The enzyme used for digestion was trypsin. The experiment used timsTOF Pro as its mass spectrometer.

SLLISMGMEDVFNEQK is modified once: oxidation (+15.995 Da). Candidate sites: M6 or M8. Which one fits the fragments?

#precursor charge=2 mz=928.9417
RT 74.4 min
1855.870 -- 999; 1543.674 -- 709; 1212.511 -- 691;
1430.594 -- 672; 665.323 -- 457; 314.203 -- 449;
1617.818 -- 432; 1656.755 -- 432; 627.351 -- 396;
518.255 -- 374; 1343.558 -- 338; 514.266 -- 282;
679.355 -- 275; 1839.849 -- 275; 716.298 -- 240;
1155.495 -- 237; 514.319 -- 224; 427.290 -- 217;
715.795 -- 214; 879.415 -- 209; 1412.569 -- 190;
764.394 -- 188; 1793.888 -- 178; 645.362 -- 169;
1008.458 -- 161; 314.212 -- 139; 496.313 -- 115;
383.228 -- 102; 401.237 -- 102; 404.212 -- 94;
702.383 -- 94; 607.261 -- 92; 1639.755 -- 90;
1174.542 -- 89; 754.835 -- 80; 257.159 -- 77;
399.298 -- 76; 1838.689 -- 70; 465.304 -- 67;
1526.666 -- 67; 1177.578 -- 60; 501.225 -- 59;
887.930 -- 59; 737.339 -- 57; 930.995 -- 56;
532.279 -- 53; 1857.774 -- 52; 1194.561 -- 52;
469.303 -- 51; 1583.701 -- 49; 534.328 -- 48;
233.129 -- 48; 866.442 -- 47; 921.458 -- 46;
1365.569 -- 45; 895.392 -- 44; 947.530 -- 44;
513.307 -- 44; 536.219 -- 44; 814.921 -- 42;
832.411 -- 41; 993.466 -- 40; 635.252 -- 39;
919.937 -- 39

So it is M8: SLLISMGM[+15.9949]EDVFNEQK. Supporting ion data: b6 at 645.362, y9 at 1155.495 and y10 at 1212.511. Fit: M8, not M6.

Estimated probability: 99%
Ions assigned: y2-H2O (257.159), b3 (314.203), a4 (399.298), y3 (404.212), b4 (427.290), b5-H2O (496.313), y4-NH3 (501.225), b5 (514.319), y4 (518.255), b6-H2O (627.351), b6 (645.362), y5 (665.323), b7 (702.383), y12^2+ (715.795), y12^2+ isotope (716.298), y6 (764.394), y7 (879.415), precursor-H2O^2+ (919.937), y8 (1008.458), y9 (1155.495), b11-H2O (1174.542), y10 (1212.511), y11 (1343.558), y12-H2O (1412.569), y12 (1430.594), y13 (1543.674), y14 (1656.755)